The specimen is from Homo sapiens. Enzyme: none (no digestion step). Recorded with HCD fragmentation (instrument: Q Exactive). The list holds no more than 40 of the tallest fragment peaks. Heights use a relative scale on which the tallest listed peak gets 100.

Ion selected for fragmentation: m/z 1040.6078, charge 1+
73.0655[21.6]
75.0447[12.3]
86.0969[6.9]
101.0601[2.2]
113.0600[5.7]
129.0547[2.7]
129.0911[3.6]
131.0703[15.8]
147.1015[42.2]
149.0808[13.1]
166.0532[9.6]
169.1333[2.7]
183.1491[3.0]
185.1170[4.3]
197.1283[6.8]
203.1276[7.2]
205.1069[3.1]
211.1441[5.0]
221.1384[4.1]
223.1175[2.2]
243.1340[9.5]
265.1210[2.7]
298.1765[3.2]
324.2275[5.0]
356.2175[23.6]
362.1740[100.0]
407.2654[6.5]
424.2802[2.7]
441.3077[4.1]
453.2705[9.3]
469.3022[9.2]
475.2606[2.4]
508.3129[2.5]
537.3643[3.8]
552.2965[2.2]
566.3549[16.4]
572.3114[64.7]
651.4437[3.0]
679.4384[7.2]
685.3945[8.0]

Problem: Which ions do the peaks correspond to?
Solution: 86.0969 imm(L/I); 166.0532 y1; 169.1333 internal PV-CO; 183.1491 internal LP-CO; 197.1283 internal PV; 211.1441 internal LP; 243.1340 b2; 265.1210 y2; 298.1765 y3-CH4SO; 324.2275 internal ILP; 356.2175 b3; 362.1740 y3; 407.2654 internal PLPV; 441.3077 a4; 453.2705 internal EILP; 469.3022 b4; 475.2606 y4; 508.3129 y5-CH4SO; 566.3549 b5; 572.3114 y5; 651.4437 a6; 679.4384 b6; 685.3945 y6

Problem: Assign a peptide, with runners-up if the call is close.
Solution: IEILPLPVM(ox)
Assignment confidence: near certain

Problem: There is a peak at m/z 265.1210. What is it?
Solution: Identity of m/z 265.1210: y2 - the last 2 residues (VM), charge 1+.

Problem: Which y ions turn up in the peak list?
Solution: y1, y2, y3, y4, y5 and y6.